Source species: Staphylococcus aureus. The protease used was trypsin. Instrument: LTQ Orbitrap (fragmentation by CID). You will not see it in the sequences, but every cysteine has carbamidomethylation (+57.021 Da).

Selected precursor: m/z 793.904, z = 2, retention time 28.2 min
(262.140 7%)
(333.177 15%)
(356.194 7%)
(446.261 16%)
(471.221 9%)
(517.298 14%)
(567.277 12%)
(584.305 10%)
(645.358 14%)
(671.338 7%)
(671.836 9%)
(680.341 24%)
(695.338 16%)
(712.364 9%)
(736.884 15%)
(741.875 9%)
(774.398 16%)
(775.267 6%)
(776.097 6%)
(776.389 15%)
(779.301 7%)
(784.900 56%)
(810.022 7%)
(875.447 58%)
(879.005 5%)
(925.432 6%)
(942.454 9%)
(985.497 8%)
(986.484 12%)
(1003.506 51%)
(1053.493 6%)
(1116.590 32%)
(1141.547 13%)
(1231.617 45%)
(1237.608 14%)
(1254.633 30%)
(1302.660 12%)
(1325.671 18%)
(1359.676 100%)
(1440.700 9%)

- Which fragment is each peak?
    262.140 y(2)
  333.177 y(3)
  356.194 b(4)
  446.261 y(4)
  471.221 b(5)
  517.298 y(5)
  567.277 b(6)-NH3
  584.305 b(6)
  645.358 y(6)
  671.338 y(13)-H2O(2+)
  671.836 y(13)-H2O(2+) iso1
  680.341 y(13)(2+)
  695.338 b(7)-NH3
  712.364 b(7)
  736.884 y(14)(2+)
  774.398 y(7)
  784.900 prec-H2O(2+)
  875.447 y(8)
  925.432 b(9)-NH3
  942.454 b(9)
  985.497 y(9)-H2O
  986.484 y(9)-NH3
  1003.506 y(9)
  1053.493 b(10)-NH3
  1116.590 y(10)
  1141.547 b(11)
  1231.617 y(11)
  1237.608 b(12)-NH3
  1254.633 b(12)
  1302.660 y(12)
  1325.671 b(13)
  1359.676 y(13)
  1440.700 b(14)

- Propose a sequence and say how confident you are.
  1) NIGADLQTEQALADK (very high)

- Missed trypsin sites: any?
  There are none.

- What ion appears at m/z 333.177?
  m/z 333.177 is y(3): the last 3 residues (ADK), charge 1+.

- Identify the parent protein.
  Flotillin-like protein FloA (floA, Q99TS3), residues 228 to 242.

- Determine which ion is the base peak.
  That peak, m/z 1359.676, is y(13): the last 13 residues (GADLQTEQALADK), charge 1+.